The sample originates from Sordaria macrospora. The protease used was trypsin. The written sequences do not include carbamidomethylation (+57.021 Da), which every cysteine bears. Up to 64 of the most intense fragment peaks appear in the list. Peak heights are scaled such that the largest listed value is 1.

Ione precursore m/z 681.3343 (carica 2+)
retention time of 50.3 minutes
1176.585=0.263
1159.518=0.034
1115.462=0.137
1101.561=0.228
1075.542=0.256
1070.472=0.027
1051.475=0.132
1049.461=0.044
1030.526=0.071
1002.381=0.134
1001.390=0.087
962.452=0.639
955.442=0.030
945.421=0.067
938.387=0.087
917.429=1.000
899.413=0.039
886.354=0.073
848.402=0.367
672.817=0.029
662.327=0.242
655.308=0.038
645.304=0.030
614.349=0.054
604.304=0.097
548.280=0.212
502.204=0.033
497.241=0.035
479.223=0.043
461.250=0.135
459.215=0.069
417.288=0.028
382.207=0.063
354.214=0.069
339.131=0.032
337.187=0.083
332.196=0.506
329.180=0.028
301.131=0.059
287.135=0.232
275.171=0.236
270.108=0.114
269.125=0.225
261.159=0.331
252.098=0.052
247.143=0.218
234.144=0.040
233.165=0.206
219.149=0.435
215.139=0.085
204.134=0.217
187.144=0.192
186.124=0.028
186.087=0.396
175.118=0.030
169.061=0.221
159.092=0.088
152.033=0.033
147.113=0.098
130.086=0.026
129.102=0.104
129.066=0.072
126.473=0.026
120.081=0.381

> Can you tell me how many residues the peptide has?
Residues: 12.

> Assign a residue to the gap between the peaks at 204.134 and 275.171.
Here the gap is 71.037, a match for alanine (A) with its residue mass of 71.037.

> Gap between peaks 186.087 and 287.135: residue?
That is a gap of 101.048, so it matches threonine (T) (residue mass 101.048).

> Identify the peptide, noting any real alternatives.
GQTLNWNSWAGK [near certain]

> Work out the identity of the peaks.
  962.45 y8
  186.09 b2
  848.40 y7
  1176.59 y10
  1075.54 y9
  662.33 y6
  275.17 y3
  287.14 b3
  269.13 b3-H2O
  169.06 b2-NH3
  204.13 y2
  548.28 y5
  187.14 int(TL-CO)
  461.25 y4
  270.11 b3-NH3
  129.10 y1-H2O
  147.11 y1
  159.09 imm W
  215.14 int(TL)
  129.07 int(AG)
  945.42 y8-NH3
  382.21 b4-H2O
  301.13 int(NW)
  497.24 b5-NH3
  502.20 int(NWNS)
  645.30 y6-NH3
  672.82 p-NH3^2+
  186.12 y2-H2O
  329.18 int(TLN)
  1070.47 b9-NH3
  130.09 y1-NH3

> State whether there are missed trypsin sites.
No missed cleavages.

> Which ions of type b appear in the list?
b2 and b3.

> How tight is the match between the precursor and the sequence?
The calculated m/z is 681.3335, so the error is +1.2 ppm.